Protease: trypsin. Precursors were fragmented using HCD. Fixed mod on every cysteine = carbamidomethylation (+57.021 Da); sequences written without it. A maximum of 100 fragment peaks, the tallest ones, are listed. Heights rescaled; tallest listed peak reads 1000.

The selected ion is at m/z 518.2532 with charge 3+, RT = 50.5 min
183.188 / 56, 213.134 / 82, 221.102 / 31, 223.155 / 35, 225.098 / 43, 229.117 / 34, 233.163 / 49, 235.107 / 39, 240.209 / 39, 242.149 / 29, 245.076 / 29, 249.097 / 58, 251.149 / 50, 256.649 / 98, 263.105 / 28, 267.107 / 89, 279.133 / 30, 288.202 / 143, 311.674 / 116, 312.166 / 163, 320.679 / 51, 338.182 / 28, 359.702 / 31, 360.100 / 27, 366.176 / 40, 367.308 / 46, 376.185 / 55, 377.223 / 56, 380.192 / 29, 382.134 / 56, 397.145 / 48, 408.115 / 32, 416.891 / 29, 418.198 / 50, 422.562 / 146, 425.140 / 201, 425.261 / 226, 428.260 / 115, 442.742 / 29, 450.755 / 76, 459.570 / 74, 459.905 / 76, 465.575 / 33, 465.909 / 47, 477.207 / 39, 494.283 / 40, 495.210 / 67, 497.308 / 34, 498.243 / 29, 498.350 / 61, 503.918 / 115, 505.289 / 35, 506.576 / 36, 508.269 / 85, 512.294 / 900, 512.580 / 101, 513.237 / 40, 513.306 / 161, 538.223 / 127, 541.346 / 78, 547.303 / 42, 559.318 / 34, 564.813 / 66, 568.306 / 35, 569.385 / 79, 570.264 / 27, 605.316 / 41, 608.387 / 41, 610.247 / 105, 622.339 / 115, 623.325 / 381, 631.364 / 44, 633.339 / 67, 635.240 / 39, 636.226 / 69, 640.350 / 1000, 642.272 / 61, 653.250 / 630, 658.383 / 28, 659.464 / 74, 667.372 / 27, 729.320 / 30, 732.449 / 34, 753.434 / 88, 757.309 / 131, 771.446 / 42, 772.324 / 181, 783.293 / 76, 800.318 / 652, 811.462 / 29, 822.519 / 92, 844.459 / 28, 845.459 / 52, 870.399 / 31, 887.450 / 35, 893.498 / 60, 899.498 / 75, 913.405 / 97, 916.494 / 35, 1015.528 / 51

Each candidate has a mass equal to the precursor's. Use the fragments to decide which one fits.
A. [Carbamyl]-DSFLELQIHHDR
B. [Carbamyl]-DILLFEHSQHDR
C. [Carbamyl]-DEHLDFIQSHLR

C, namely [Carbamyl]-DEHLDFIQSHLR. Matched b and y ions by option: 0 for A, 0 for B and 19 for C.

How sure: 99%
Ions assigned: 288.202 = y2, 425.261 = y3, 213.134 = y3^2, 512.294 = y4, 256.649 = y4^2, 640.350 = y5, 320.679 = y5^2, 753.434 = y6, 377.223 = y6^2, 450.755 = y7^2, 1015.528 = y8, 508.269 = y8^2, 564.813 = y9^2, 633.339 = y10^2, 422.562 = y10^3, 465.575 = y11^3, 425.140 = b3, 538.223 = b4, 653.250 = b5, 800.318 = b6, 913.405 = b7, 494.283 = y4-H2O, 622.339 = y5-H2O, 623.325 = y5-NH3, 311.674 = y5-H2O^2, 312.166 = y5-NH3^2, 635.240 = b5-H2O, 397.145 = a3, 772.324 = a6, 512.580 = prec-NH3^3, 223.155 = internal-HL-CO, 225.098 = internal-SH, 229.117 = internal-LD, 242.149 = internal-IQ, 249.097 = internal-EH-H2O, 251.149 = internal-HL, 267.107 = internal-EH, 338.182 = internal-SHL, 366.176 = internal-HLD, 376.185 = internal-LDF, 380.192 = internal-EHL, 465.909 = y11^3 M+1